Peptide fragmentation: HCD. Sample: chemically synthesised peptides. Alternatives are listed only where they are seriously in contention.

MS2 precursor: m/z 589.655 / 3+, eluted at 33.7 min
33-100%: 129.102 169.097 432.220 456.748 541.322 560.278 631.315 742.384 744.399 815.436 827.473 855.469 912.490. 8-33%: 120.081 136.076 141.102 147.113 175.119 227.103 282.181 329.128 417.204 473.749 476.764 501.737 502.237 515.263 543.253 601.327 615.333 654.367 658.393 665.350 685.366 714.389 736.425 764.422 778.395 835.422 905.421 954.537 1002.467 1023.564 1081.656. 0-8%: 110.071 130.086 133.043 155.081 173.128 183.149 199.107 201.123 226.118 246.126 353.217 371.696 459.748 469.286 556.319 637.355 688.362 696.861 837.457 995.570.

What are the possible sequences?
  RQLASEGLPALAQGAER [99%]

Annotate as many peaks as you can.
internal PA-CO = 141.102; internal PA = 169.097; y1 = 175.119; internal LPA = 282.181; internal PALA = 353.217; b7++ = 371.696; y4 = 432.220; y9++ = 456.748; b4 = 469.286; b9++ = 476.764; y5-NH3 = 543.253; b5 = 556.319; y5 = 560.278; y6 = 631.315; b6 = 685.366; a7 = 714.389; b7 = 742.384; y7 = 744.399; y8 = 815.436; a8 = 827.473; b8-H2O = 837.457; b8 = 855.469; y9 = 912.490; b10 = 1023.564

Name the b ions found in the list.
b4, b5, b6, b7, b8, b9 and b10.

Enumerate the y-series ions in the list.
y1, y4, y5, y6, y7, y8 and y9.

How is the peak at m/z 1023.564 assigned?
m/z 1023.564 is b10: the first 10 residues (RQLASEGLPA), charge 1+.